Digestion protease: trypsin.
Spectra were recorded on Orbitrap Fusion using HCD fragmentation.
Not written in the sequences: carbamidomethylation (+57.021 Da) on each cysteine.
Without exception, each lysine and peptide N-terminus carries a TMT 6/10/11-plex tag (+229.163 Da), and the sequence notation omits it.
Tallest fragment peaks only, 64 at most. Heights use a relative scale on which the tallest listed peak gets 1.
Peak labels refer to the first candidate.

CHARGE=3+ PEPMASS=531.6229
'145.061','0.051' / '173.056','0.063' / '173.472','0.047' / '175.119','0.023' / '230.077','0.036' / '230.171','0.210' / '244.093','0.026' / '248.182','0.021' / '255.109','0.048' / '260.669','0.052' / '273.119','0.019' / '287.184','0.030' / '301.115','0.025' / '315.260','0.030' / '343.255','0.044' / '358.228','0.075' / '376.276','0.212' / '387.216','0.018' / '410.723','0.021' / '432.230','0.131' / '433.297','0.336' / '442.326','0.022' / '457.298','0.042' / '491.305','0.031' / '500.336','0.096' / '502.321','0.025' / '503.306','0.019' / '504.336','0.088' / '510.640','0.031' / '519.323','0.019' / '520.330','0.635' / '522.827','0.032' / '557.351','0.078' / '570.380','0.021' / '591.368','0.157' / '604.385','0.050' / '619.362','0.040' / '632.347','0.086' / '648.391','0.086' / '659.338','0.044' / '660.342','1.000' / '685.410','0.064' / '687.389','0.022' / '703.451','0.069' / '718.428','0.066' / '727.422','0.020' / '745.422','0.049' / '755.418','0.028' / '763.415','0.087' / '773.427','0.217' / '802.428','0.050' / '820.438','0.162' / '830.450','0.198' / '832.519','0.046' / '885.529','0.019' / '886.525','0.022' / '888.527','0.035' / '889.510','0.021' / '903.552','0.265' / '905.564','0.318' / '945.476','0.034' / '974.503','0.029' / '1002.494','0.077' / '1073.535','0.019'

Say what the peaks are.
376.28  y1 +K
433.30  y2 +G
520.33  y3 +S
260.67  y3++
591.37  y4 +A
648.39  y5 +G
763.42  y6 +N[+0.9840]
820.44  y7 +G
410.72  y7++
432.23  b2 +SD
660.34  b4 +VE
773.43  b5 +I
830.45  b6 +G
945.48  b7 +N[+0.9840]
1002.49  b8 +G
1073.54  b9 +A
502.32  y3-H2O
287.18  y4-H2O++
802.43  y7-H2O
755.42  b5-H2O
503.31  a3
632.35  a4
974.50  a8
145.06  int(SG)
173.06  int(GN[+0.9840])
230.08  int(GN[+0.9840]G)
244.09  int(N[+0.9840]GA)
273.12  int(GASG)
301.12  int(GN[+0.9840]GA)
230.17  whole tag

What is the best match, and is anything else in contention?
SDVEIGN[+0.9840]GASGK (99%)

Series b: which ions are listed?
b2, b4, b5, b6, b7, b8 and b9.